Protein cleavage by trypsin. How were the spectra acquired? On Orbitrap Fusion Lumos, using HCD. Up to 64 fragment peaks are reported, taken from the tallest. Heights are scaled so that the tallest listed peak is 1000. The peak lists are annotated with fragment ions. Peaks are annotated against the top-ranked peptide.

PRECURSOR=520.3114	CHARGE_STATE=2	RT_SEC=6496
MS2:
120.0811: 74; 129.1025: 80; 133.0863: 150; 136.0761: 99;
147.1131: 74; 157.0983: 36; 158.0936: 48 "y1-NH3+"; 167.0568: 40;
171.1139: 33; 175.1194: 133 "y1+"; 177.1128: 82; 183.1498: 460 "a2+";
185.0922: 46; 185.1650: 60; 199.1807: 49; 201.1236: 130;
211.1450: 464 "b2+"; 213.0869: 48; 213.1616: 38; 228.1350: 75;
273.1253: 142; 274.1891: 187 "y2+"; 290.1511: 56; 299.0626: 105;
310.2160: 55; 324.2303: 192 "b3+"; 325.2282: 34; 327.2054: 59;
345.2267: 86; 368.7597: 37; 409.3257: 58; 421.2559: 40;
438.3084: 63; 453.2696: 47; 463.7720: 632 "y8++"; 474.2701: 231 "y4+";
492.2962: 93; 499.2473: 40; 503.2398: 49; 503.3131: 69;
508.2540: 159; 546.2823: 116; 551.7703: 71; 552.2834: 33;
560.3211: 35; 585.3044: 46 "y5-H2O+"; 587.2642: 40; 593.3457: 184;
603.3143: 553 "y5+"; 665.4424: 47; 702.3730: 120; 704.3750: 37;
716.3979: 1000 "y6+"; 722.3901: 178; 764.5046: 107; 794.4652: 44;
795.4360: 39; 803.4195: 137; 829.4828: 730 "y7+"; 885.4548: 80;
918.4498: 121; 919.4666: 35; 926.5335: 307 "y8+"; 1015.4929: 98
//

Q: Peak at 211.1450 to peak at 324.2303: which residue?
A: The gap amounts to 113.0853; the matching residue is leucine or isoleucine (L/I) at residue mass 113.0841.

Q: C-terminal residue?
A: Arginine, R.

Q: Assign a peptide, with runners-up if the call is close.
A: LPLLEAEVR [99%]

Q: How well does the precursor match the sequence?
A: Referenced to the computed m/z of 520.3109, the error is +0.9 ppm.

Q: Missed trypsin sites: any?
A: None.

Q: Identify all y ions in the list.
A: y1, y2, y4, y5, y6, y7 and y8.

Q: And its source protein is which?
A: ATPase asna-1 (asna-1, P30632), residues 314 to 322.